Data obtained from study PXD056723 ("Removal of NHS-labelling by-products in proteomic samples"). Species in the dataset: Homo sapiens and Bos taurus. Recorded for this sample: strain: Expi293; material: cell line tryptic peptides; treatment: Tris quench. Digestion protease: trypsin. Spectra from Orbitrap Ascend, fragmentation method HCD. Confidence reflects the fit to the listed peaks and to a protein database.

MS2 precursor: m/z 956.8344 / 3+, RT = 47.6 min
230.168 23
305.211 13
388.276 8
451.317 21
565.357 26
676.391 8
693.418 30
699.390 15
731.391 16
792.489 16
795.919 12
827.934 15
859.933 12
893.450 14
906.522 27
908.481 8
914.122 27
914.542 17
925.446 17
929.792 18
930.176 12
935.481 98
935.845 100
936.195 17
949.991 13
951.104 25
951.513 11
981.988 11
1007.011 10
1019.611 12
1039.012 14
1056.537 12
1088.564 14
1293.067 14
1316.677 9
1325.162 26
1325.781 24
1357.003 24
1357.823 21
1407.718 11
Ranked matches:
#1 [TMTpro]-M[Oxidation]SM[Oxidation]K[TMTpro]EVDEQMLNVQNK[TMTpro] (95%)
Modifications: a TMTpro tag on the N-terminus, oxidation on M1, oxidation on M3, a TMTpro tag on K4 and a TMTpro tag on K16
Molecular formula: C102[13C]21H209N25[15N]6O39S3
Bonds covered: 9 of 15
Order taken from the database: M1-D7
Identified fragments: 305.211: intact tag; 451.317: y1; 565.357: y2; 676.391: y3-NH3; 693.418: y3; 731.391: b7++; 792.489: y4; 795.919: b8++; 859.933: b9++; 906.522: y5; 925.446: b10++; 981.988: b11++; 1019.611: y6; 1039.012: b12++; 1088.564: b13++